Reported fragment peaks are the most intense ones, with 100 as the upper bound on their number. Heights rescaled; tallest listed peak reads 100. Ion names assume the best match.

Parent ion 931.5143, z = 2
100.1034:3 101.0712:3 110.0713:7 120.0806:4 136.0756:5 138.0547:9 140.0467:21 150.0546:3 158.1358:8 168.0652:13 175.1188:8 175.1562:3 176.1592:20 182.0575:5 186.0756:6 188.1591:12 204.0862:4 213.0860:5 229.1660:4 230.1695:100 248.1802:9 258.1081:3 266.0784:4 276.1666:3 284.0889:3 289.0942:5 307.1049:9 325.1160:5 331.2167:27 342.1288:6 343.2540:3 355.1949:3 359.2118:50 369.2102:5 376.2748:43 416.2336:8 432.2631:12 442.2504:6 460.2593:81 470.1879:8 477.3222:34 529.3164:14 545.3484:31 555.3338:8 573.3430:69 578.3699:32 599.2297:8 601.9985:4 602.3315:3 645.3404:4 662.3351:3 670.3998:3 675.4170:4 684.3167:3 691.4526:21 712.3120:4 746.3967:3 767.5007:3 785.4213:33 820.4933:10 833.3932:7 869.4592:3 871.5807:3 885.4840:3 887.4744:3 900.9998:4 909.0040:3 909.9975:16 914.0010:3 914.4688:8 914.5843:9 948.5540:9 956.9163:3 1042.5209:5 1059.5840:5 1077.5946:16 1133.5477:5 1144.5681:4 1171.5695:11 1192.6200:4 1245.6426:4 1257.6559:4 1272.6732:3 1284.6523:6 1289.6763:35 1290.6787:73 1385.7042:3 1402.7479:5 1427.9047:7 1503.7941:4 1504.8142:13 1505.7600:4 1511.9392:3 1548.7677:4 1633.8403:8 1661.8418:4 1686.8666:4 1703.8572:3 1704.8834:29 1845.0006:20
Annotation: 376.2748 is y1, 477.3222 is y2, 578.3699 is y3, 691.4526 is y4, 820.4933 is y5, 948.5540 is y6, 1077.5946 is y7, 1192.6200 is y8, 1289.6763 is y9, 645.3404 is y9++, 1402.7479 is y10, 1503.7941 is y11, 359.2118 is b1, 460.2593 is b2, 573.3430 is b3, 670.3998 is b4, 785.4213 is b5, 914.4688 is b6, 1042.5209 is b7, 1171.5695 is b8, 1284.6523 is b9, 1385.7042 is b10, 1059.5840 is y7-H2O, 442.2504 is b2-H2O, 555.3338 is b3-H2O, 331.2167 is a1, 432.2631 is a2, 545.3484 is a3, 213.0860 is internal PN[Deamidated], 258.1081 is internal EQ, 342.1288 is internal PN[Deamidated]E, 470.1879 is internal PN[Deamidated]EQ, 599.2297 is internal PN[Deamidated]EQE, 712.3120 is internal PN[Deamidated]EQEL, 101.0712 is Q immonium, 230.1695 is cleaved tag
Peptide: [TMT6plex]-ETLPN[Deamidated]EQELTTK[TMT6plex]
Probability: 0.99
Mods: a TMT 6/10/11-plex tag on the N-terminus, deamidation on N5 and a TMT 6/10/11-plex tag on K12
Elemental formula: C75[13C]8H138N16[15N]2O29
Monoisotopic mass: 1861.0086 Da
Bonds covered: 11 of 11
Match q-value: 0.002
Neutral mass: 1861.014 Da

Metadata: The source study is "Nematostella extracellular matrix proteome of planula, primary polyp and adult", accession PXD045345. The analysed material came from Nematostella vectensis. Recorded for this sample: material: decellularized mesoglea (extracellular matrix). Digestion was done with trypsin. The spectra were recorded on Q Exactive.